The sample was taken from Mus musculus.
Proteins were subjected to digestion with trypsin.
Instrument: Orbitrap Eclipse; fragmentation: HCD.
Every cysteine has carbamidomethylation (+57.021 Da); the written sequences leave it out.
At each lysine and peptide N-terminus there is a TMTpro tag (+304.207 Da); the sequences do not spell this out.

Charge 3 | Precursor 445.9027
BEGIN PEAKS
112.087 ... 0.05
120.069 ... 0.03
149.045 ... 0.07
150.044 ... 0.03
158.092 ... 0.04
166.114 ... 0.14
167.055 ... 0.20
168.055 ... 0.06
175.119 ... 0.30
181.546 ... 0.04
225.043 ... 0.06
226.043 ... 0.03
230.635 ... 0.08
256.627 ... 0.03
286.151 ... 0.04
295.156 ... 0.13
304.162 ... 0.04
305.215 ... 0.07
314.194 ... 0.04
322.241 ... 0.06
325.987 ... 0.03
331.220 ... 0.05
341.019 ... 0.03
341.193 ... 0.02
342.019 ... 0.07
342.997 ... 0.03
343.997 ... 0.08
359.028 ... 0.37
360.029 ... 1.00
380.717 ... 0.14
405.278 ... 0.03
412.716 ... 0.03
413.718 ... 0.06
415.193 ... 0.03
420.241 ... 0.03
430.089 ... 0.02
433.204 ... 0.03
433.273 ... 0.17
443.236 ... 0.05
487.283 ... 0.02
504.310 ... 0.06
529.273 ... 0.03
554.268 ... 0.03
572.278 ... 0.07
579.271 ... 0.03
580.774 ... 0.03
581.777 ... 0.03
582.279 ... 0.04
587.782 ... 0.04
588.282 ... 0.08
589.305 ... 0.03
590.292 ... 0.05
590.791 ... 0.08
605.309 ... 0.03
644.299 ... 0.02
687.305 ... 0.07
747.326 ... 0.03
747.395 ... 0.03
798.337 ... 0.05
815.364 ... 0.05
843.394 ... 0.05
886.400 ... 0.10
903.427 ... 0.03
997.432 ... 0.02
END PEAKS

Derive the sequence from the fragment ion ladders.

For the precursor at m/z 445.9027 in charge state 3+, the neutral mass is 1334.686 Da.

Reading the y ions from the C-terminus, with water plus a proton (19.018) as the start:
y1 175.119: +156.101 = R
y2 331.220: +156.101 = R
y4 589.305: +258.085 = tentatively E + E
y ion 903.427: +314.122 = tentatively Q + W, order unknown
Remainder from the last y ion to MH+: 432.27 = Q with the terminal +304.21

Starting from a proton (1.007), the b series reads from the N-terminus:
b1 433.273: +432.266 = Q with the terminal +304.21
b2 504.310: +71.037 = A
b4 747.395: +243.085 = tentatively D + Q, or E + N, or G + W, order unknown

These singly charged ions give only part of the sequence: QA<gap 243.085><gap 258.085>RR.

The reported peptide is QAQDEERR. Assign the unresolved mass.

QD weighs 243.086, for the gap of 243.085.
EE weighs 258.085, for the gap of 258.085.
Peptide mass: 1334.686 Da (calculated).

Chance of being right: 99%
Identified fragments: Imm-R-NH3 = 112.087 | y1-NH3 = 158.092 | y2++ = 166.114 | y1 = 175.119 | y3++ = 230.635 | y4-H2O++ = 286.151 | y4++ = 295.156 | cleaved tag = 305.215 | y2-NH3 = 314.194 | y2 = 331.220 | a1 = 405.278 | int EER = 415.193 | b1 = 433.273 | y3-NH3 = 443.236 | b2-NH3 = 487.283 | b2 = 504.310 | y4-NH3 = 572.278 | y4 = 589.305 | y5-NH3 = 687.305 | b4 = 747.395 | y6-NH3 = 815.364 | y7-NH3 = 886.400 | y7 = 903.427